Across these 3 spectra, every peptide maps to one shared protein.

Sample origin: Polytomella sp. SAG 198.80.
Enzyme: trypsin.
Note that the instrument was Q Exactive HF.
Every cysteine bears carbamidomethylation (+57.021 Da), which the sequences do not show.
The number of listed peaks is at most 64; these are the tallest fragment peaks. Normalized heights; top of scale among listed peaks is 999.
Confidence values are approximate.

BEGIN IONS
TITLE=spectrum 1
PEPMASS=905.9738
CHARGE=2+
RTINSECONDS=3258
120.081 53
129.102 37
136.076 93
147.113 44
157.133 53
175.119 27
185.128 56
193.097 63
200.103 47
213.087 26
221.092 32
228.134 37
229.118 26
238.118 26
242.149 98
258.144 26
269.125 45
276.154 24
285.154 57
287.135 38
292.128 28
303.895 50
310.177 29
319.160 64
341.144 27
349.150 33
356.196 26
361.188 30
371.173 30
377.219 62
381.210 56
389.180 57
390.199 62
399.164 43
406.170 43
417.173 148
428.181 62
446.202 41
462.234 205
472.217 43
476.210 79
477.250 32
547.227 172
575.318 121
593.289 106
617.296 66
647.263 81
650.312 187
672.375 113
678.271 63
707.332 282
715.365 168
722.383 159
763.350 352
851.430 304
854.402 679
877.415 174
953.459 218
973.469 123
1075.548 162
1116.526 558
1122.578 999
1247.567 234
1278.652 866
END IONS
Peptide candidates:
  AIGYQGVGTIEFLWEK (99%)
Identified fragments: Imm-F = 120.081, y1-H2O = 129.102, Imm-Y = 136.076, y1 = 147.113, a2 = 157.133, b2 = 185.128, b3 = 242.149, y2-H2O = 258.144, y2 = 276.154, int QGV = 285.154, int GYQ = 349.150, int IEF = 390.199, int GYQG = 406.170, y3 = 462.234, y4 = 575.318, y5 = 722.383, y6 = 851.430, y9 = 1122.578

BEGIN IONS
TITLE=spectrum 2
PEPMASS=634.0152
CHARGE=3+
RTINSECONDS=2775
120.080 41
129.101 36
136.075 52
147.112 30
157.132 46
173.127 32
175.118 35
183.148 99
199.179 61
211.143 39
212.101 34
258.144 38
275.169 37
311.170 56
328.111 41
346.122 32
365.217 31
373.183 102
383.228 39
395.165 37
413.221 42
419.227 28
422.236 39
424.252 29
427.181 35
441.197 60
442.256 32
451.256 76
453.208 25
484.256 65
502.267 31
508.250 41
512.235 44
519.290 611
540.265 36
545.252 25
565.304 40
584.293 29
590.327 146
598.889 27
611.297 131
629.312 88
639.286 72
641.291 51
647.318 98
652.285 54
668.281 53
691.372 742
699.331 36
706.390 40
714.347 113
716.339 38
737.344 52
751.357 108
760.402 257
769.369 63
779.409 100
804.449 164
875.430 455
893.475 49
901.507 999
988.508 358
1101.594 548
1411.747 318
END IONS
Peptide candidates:
  ALDETVITGVPITAPFQK (99%)
Identified fragments: Imm-F = 120.080, y1-H2O = 129.101, y1 = 147.112, a2 = 157.132, int PI-CO = 183.148, int PI = 211.143, y2-NH3 = 258.144, y2 = 275.169, int DET-H2O = 328.111, int DET = 346.122, int PFQ = 373.183, int PITA = 383.228, y3 = 422.236, y8-H2O++ = 442.256, y8++ = 451.256, y4-NH3 = 502.267, b5-H2O = 512.235, y4 = 519.290, y5 = 590.327, b6-H2O = 611.297, b6 = 629.312, y6 = 691.372, y7 = 804.449, y8 = 901.507

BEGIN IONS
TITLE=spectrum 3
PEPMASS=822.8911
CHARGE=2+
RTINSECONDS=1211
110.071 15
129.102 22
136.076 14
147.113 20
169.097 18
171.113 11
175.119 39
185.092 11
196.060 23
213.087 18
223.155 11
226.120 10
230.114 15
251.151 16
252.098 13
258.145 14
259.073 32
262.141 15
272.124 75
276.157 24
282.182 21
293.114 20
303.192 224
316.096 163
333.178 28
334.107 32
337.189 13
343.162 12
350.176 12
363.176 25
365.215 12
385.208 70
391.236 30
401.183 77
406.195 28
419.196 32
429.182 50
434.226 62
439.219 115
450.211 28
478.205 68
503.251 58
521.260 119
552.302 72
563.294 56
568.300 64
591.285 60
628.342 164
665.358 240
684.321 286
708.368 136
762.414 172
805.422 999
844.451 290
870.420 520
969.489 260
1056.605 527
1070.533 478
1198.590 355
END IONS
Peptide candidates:
  EM[Oxidation]GLQTVSVYSTADK (99%)
Identified fragments: y1-H2O = 129.102, Imm-Y = 136.076, y1 = 147.113, b2-CH4SO = 213.087, b2-H2O = 259.073, y2 = 262.141, b3-H2O = 316.096, y3 = 333.178, b3 = 334.107, b4-H2O = 429.182, y4 = 434.226, y5-H2O = 503.251, y5 = 521.260, y11-NH3++ = 591.285, y6 = 684.321, y8 = 870.420, y9 = 969.489, y10 = 1070.533, y11 = 1198.590

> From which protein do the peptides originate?
Biotin carboxylase (PPAR00522_LOCUS12095, A0A7S0YER7, Polytomella parva).

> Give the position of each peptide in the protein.
EMGLQTVSVYSTADK (63-77), AIGYQGVGTIEFLWEK (305-320), ALDETVITGVPITAPFQK (445-462).

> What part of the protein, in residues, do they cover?
10% (49 of 510 residues).